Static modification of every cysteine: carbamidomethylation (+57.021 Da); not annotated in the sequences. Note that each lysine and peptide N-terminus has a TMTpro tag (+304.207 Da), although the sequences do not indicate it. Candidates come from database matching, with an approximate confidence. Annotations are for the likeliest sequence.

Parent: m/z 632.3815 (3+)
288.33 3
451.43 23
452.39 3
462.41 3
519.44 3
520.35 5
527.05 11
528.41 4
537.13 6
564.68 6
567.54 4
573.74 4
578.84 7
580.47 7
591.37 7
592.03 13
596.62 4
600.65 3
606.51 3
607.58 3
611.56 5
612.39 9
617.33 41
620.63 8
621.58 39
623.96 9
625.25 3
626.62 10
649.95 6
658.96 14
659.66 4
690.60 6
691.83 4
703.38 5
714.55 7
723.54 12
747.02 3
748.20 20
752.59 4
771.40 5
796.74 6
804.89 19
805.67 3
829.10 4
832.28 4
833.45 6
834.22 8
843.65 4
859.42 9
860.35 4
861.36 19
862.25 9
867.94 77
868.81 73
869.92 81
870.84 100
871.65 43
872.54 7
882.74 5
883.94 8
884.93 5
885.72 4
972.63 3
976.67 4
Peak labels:
mz,ion
288.33,y2
714.55,y6
972.63,y8
752.59,y10++
527.05,b4++
591.37,b5++
748.20,b8++
804.89,b9++
861.36,b10++
626.62,precursor-H2O+++
Putative peptide: SVKEEAQNLIR
Confidence in the match: probable
Mods: only the fixed ones
Molecular formula: C70[13C]14H145N19[15N]4O25
Calculated mass: 1894.1133 Da
Intensity explained: 12%
Neutral mass: 1894.123 Da

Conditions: The sample analysed here came from Homo sapiens. Digestion enzyme: trypsin. Fragmentation was carried out by CID. MS2 resolution: low (0.5 m/z tolerance).